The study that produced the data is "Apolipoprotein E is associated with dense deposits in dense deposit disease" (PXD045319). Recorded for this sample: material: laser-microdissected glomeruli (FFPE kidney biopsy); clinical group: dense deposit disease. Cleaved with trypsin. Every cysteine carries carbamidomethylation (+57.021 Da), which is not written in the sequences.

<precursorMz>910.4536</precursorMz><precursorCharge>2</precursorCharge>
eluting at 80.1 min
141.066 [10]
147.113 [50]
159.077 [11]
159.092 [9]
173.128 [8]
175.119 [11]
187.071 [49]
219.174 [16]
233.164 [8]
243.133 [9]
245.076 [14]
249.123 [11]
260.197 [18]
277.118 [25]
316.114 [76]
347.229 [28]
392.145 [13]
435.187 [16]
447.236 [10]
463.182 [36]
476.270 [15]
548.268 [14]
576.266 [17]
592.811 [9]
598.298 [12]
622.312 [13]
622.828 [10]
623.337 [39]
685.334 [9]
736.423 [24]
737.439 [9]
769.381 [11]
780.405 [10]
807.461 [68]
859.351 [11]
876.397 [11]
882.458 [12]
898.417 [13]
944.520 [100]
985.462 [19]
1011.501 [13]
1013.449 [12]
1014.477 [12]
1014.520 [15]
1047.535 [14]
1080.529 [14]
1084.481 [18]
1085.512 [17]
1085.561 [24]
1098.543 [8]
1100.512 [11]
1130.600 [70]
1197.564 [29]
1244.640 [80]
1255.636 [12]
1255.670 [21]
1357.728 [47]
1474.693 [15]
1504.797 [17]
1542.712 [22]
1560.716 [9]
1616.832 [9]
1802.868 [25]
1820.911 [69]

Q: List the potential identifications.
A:
#1 ADEFLNWHALFESIK - very high, 99%

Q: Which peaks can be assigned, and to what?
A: 147.11: y_1, 159.08: a_2, 159.09: imm W, 187.07: b_2, 245.08: int(DE), 249.12: int(EF-CO), 260.20: y_2, 277.12: int(EF), 316.11: b_3, 347.23: y_3, 392.15: int(DEF), 435.19: a_4, 463.18: b_4, 476.27: y_4, 548.27: a_5, 576.27: b_5, 622.83: y_10^2+, 623.34: y_5, 736.42: y_6, 807.46: y_7, 876.40: b_7, 944.52: y_8, 1013.45: b_8, 1084.48: b_9, 1130.60: y_9, 1197.56: b_10, 1244.64: y_10, 1357.73: y_11, 1504.80: y_12, 1542.71: b_13-H2O, 1560.72: b_13

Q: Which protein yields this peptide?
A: Keratinocyte differentiation-associated protein (KRTDAP, P60985), residues 60 to 74.

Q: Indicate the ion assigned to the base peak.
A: It is y_8 at m/z 944.520: the last 8 residues (HALFESIK), charge 1+.

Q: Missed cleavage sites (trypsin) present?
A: None.